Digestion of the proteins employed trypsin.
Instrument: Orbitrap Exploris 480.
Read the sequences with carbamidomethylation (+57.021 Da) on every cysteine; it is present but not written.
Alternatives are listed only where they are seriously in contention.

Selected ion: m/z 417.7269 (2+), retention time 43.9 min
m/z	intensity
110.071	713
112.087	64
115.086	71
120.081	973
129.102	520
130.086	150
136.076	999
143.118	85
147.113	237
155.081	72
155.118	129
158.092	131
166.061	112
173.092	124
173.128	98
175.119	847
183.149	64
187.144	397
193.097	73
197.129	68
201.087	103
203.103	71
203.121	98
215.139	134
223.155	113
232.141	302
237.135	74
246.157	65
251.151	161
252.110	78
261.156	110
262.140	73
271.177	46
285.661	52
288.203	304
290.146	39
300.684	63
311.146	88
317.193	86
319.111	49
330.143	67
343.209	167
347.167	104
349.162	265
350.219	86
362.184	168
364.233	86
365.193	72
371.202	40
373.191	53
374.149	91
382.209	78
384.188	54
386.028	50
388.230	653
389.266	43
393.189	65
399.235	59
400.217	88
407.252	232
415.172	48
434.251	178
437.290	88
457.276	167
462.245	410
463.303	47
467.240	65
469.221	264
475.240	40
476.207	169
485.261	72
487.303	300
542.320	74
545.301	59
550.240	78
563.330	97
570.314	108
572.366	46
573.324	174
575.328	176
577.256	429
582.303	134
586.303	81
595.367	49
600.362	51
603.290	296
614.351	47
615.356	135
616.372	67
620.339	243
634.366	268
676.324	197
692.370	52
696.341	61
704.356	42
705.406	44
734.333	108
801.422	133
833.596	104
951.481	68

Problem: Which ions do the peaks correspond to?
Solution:
* 175.119 = y1
* 246.157 = y2
* 317.193 = y3
* 388.230 = y4
* 487.303 = y5
* 634.366 = y6
* 705.406 = y7
* 201.087 = b2
* 158.092 = y1-NH3
* 371.202 = y4-NH3
* 330.143 = b3-H2O
* 173.092 = a2
* 112.087 = imm R-NH3
* 120.081 = imm F

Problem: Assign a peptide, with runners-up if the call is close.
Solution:
1. EAFVAAAR (confident)

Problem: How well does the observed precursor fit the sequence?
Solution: Theoretical m/z = 417.7271, thus error = -0.4 ppm.

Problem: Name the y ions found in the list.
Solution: y1, y2, y3, y4, y5, y6 and y7.

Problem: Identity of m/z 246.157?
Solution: That's y2 at m/z 246.157, in other words the last 2 residues (AR), charge 1+.

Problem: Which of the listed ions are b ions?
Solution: b2.